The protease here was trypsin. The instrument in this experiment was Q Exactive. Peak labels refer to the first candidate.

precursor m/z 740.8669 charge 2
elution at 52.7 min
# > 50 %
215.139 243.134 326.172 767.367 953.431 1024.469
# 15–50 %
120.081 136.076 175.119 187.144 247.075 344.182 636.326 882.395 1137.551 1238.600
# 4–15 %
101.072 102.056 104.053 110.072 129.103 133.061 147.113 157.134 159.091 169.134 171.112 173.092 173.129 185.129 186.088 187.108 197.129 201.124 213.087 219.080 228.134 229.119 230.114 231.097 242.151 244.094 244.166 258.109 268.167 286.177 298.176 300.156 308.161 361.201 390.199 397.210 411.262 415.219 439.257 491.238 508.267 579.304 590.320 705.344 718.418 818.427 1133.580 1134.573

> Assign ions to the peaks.
y_1 = 175.119; y_2 = 361.201; y_3 = 508.267; y_4 = 579.304; y_5 = 636.326; y_6 = 767.367; y_7 = 882.395; y_8 = 953.431; y_9 = 1024.469; y_10 = 1137.551; y_11 = 1238.600; b_2 = 243.134; b_3 = 344.182; y_3-NH3 = 491.238; b_3-H2O = 326.172; b_4-H2O = 439.257; a_2 = 215.139; int(IA-CO) = 157.134; int(IA) = 185.129; int(ET-H2O) = 213.087; int(DM-CO) = 219.080; int(ET) = 231.097; int(DM) = 247.075; int(AAD) = 258.109; int(TIA-H2O) = 268.167; int(TIA) = 286.177; int(ETIA) = 415.219; immonium E = 102.056; immonium M = 104.053; immonium F = 120.081; immonium W = 159.091

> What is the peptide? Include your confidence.
LETIAADMGAFWR
Match confidence: near certain, 99%